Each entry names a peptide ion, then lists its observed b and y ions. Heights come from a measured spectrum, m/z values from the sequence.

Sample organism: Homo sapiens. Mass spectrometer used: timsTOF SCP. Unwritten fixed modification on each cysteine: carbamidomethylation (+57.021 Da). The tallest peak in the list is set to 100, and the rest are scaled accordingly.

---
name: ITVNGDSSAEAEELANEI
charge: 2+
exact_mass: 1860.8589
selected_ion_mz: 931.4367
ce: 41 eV
mz_array: [314.207, 375.187, 428.250, 559.309, 687.331, 688.351, 888.431, 1045.480, 1174.522, 1303.565]
intensity_array: [72, 100, 72, 48, 74, 82, 97, 61, 9, 45]
ann: ["b3", "y3", "b4", "y5", "b7", "y6", "y8", "b11", "b12", "b13"]

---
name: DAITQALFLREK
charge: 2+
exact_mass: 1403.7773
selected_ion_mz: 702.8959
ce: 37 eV
mz_array: [300.155, 401.203, 432.257, 529.262, 545.341, 600.299, 692.409, 713.383, 805.493, 876.530, 1004.589, 1105.636, 1218.720, 1258.679]
intensity_array: [87, 91, 81, 87, 77, 77, 66, 68, 68, 100, 76, 96, 37, 38]
ann: ["b3", "b4", "y3", "b5", "y4", "b6", "y5", "b7", "y6", "y7", "y8", "y9", "y10", "b11"]

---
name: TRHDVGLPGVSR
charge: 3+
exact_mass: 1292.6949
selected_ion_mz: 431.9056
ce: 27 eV
mz_array: [255.625, 258.150, 258.156, 262.151, 305.159, 333.670, 343.203, 361.219, 390.212, 395.215, 418.241, 467.249, 510.242, 515.294, 516.783, 609.310, 628.378, 666.332, 685.399, 779.416, 784.468]
intensity_array: [24, 21, 16, 16, 31, 49, 9, 12, 31, 18, 67, 21, 51, 100, 2, 25, 13, 43, 14, 38, 13]
ann: ["b4^2", "y5^2", "b2", "y2", "b5^2", "b6^2", "y7^2", "y3", "b7^2", "b3", "y4", "b9^2", "b4", "y5", "b10^2", "b5", "y6", "b6", "y7", "b7", "y8"]

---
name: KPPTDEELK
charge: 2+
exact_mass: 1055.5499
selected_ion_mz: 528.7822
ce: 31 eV
mz_array: [226.155, 260.197, 389.239, 424.255, 518.282, 539.282, 633.309, 668.325, 734.357, 797.368, 831.409, 910.452, 928.462]
intensity_array: [54, 51, 36, 29, 42, 30, 23, 49, 26, 20, 100, 36, 69]
ann: ["b2", "y2", "y3", "b4", "y4", "b5", "y5", "b6", "y6", "b7", "y7", "b8", "y8"]

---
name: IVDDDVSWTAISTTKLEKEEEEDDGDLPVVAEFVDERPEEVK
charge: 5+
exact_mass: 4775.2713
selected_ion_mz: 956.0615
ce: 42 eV
mz_array: [213.160, 328.187, 375.224, 443.214, 443.735, 558.241, 601.319, 657.309, 688.838, 757.420, 773.891, 871.952, 873.451, 886.463, 928.494, 1001.490, 1014.518, 1102.505, 1194.066, 1258.587]
intensity_array: [55, 62, 60, 50, 83, 45, 63, 48, 88, 7, 25, 50, 100, 53, 57, 88, 52, 39, 62, 52]
ann: ["b2", "b3", "y3", "b4", "y7^2", "b5", "y5", "b6", "y11^2", "y6", "y13^2", "y15^2", "b16^2", "y7", "y16^2", "y8", "y18^2", "b10", "y21^2", "y22^2"]

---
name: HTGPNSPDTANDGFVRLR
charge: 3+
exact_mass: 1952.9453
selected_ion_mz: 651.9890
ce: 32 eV
mz_array: [239.114, 288.203, 374.235, 393.188, 431.748, 543.373, 574.812, 594.263, 680.852, 690.441, 724.368, 747.462, 806.343, 829.916, 858.427, 907.390, 908.950, 978.428, 1148.617, 1207.497]
intensity_array: [36, 51, 53, 33, 48, 18, 37, 37, 51, 16, 29, 36, 37, 41, 100, 43, 53, 26, 12, 26]
ann: ["b2", "y2", "y6^2", "b4", "y7^2", "y4", "y10^2", "b6", "y12^2", "y5", "y13^2", "y6", "b8", "y15^2", "y16^2", "b9", "y17^2", "b10", "y10", "b12"]

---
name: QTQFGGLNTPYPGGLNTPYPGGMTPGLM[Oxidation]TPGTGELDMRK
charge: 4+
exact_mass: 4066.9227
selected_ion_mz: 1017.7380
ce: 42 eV
mz_array: [434.254, 549.281, 619.283, 848.429, 947.458, 1031.492, 1103.551, 1207.574, 1212.074, 1269.095, 1304.627]
intensity_array: [100, 61, 39, 97, 67, 25, 57, 49, 81, 59, 30]
ann: ["y3", "y4", "b6", "y7", "b9", "y20^2", "y10", "b11", "y23^2", "y24^2", "b12"]

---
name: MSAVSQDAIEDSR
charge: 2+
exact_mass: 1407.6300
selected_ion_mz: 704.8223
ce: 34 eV
mz_array: [262.151, 290.117, 377.178, 389.185, 476.217, 506.221, 604.276, 619.305, 690.342, 719.303, 790.340, 805.369, 903.424, 933.427, 1020.459, 1119.528, 1147.494, 1190.565, 1277.597]
intensity_array: [22, 93, 46, 39, 39, 45, 39, 39, 68, 26, 22, 100, 23, 77, 57, 16, 11, 32, 45]
ann: ["y2", "b3", "y3", "b4", "b5", "y4", "b6", "y5", "y6", "b7", "b8", "y7", "b9", "y8", "y9", "y10", "b11", "y11", "y12"]

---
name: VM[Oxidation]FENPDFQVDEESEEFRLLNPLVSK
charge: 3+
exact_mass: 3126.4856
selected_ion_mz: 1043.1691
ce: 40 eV
mz_array: [247.111, 394.180, 523.222, 593.869, 637.265, 849.345, 895.470, 996.413, 1066.547, 1246.121, 1303.143]
intensity_array: [36, 64, 64, 94, 69, 35, 63, 60, 47, 100, 99]
ann: ["b2", "b3", "b4", "y10^2", "b5", "b7", "y15^2", "b8", "y18^2", "y21^2", "y22^2"]

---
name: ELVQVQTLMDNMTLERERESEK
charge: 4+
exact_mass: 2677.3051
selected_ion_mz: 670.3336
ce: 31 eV
mz_array: [182.097, 243.134, 342.202, 470.261, 569.329, 588.304, 648.331, 704.348, 761.370, 798.436, 818.883, 884.404, 940.946, 991.470]
intensity_array: [7, 100, 50, 33, 56, 60, 27, 47, 40, 67, 79, 75, 42, 6]
ann: ["y3^2", "b2", "b3", "b4", "b5", "y9^2", "y5", "y11^2", "y12^2", "b7", "y13^2", "y14^2", "y15^2", "y16^2"]

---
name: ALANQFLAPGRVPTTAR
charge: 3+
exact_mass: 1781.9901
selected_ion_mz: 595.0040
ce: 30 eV
mz_array: [256.166, 370.208, 477.778, 498.267, 513.296, 545.304, 569.838, 570.320, 643.372, 645.336, 707.402, 764.423, 799.942, 800.474, 829.457, 954.548]
intensity_array: [57, 58, 100, 59, 78, 60, 79, 20, 99, 40, 82, 54, 80, 57, 67, 32]
ann: ["b3", "b4", "y9^2", "b5", "y10^2", "y5", "y11^2", "b11^2", "y12^2", "b6", "y13^2", "y14^2", "y15^2", "y7", "b8", "y9"]

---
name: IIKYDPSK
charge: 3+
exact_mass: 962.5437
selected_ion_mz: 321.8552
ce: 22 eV
mz_array: [331.198, 369.195, 446.225, 609.288, 737.383, 850.467]
intensity_array: [62, 18, 99, 100, 82, 9]
ann: ["y3", "y6^2", "y4", "y5", "y6", "y7"]